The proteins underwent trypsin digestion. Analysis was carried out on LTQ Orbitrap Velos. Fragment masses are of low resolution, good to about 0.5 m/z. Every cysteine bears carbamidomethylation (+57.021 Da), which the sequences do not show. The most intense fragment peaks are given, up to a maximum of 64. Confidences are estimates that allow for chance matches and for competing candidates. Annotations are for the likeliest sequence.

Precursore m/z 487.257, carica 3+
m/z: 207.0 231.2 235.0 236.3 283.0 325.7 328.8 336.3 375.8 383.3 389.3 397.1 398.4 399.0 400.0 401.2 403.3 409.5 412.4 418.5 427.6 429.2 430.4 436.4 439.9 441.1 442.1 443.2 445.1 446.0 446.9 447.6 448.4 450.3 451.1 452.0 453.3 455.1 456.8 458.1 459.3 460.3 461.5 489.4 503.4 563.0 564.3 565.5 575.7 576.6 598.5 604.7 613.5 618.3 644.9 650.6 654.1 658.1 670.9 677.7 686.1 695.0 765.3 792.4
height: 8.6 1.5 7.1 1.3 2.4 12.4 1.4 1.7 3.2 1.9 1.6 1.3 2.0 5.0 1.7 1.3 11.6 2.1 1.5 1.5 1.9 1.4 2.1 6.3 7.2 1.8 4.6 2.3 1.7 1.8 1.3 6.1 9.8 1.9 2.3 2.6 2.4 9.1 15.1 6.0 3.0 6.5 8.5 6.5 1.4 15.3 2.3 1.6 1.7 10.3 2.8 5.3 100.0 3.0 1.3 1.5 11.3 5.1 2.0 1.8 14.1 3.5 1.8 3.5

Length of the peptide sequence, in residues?
The peptide is 12 residues long.

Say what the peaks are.
325.7  y5++
439.9  y7++
489.4  y8++
563.0  y9++
613.5  y10++
695.0  y11++
235.0  b2
686.1  y11-H2O++
564.3  b5-H2O
792.4  b7-H2O
207.0  a2

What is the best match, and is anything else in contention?
1. AYTFVIDFNNKK: 0.99

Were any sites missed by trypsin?
The missed-cleavage count is 1, with no cut after K11.

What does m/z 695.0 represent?
The identity of the m/z 695.0 peak is y11++: the last 11 residues (YTFVIDFNNKK), charge 2+.

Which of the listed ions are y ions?
y5, y7, y8, y9, y10 and y11.